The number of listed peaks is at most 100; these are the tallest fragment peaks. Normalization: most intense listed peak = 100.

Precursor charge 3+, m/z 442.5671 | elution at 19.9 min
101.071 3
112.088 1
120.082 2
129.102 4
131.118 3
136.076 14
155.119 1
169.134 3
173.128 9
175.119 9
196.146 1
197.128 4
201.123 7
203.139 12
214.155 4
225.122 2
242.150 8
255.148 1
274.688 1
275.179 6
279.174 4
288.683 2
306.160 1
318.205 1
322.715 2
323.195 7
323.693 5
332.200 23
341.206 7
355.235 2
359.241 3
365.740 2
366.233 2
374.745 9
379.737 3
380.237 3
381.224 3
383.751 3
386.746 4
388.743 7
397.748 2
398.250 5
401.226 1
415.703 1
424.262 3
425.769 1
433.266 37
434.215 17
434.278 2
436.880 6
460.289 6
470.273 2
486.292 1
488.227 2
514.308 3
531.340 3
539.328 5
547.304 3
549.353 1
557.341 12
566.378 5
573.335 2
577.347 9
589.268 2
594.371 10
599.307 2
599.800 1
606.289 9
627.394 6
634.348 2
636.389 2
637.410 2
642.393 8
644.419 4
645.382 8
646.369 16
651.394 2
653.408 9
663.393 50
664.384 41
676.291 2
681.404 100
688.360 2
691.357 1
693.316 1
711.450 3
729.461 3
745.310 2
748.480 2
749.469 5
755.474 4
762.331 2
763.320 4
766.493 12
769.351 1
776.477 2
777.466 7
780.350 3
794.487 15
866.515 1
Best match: KSFQDYPTIAR
Posterior probability: 90%
Not ruled out: none close
Calculated mass: 1324.6776 Da; Explained intensity: 11%; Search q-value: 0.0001
Labelled peaks: 101.071 [imm. Q]; 112.088 [imm. R-NH3]; 120.082 [imm. F]; 136.076 [imm. Y]; 175.119 [y1]; 279.174 [y5^2]; 359.241 [y3]; 460.289 [y4]; 539.328 [y5-H2O]; 557.341 [y5]; 589.268 [b5-NH3]; 606.289 [b5]; 769.351 [b6]
Probable co-eluting peptide: QYRGMGSLGAMR (3+), giving 306.160 [y2]; 434.215 [y4]; 547.304 [y5]; 691.357 [y7]; 693.316 [b6]; 780.350 [b7]

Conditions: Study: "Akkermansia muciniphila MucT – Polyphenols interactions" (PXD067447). The sample analysed here came from Akkermansia muciniphila ATCC BAA-835. Experimental condition: strain: MucT (ATCC BAA-835); material: cells; medium: basal medium; treatment: vehicle control; time: 12 h. Proteins were proteolysed with trypsin. MS instrument: Orbitrap Exploris 480 | fragmentation: HCD.